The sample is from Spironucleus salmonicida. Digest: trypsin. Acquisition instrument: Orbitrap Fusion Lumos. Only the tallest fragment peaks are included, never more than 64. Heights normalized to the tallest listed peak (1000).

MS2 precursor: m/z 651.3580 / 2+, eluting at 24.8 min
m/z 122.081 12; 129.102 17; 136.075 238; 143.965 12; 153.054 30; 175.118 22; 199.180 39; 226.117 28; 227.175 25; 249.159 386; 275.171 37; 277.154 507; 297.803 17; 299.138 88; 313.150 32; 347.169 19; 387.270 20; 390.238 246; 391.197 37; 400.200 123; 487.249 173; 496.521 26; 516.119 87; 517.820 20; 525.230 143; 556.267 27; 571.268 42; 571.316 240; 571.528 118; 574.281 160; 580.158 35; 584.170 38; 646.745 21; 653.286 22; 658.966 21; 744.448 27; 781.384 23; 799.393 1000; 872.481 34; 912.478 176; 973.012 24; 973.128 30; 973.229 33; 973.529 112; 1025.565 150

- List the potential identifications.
  YIIIPQSPDQK, probability 0.99

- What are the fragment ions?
  275.17 -> y2, 487.25 -> y4, 574.28 -> y5, 799.39 -> y7, 400.20 -> y7++, 912.48 -> y8, 1025.57 -> y9, 277.15 -> b2, 390.24 -> b3, 129.10 -> y1-H2O, 556.27 -> y5-H2O, 781.38 -> y7-H2O, 391.20 -> y7-H2O++, 249.16 -> a2, 199.18 -> int. II-CO, 226.12 -> int. PQ, 227.18 -> int. II, 313.15 -> int. PQS, 525.23 -> int. PQSPD, 653.29 -> int. PQSPDQ, 136.08 -> immonium Y

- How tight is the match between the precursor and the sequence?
  By calculation the m/z is 651.3586, which means an error of -1.0 ppm.

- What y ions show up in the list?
  y2, y4, y5, y7, y8 and y9.

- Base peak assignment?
  That's y7 at m/z 799.393, in other words the last 7 residues (PQSPDQK), charge 1+.

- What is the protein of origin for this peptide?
  Uncharacterized protein (SS50377_12332, V6LSJ0), residues 1530 to 1540.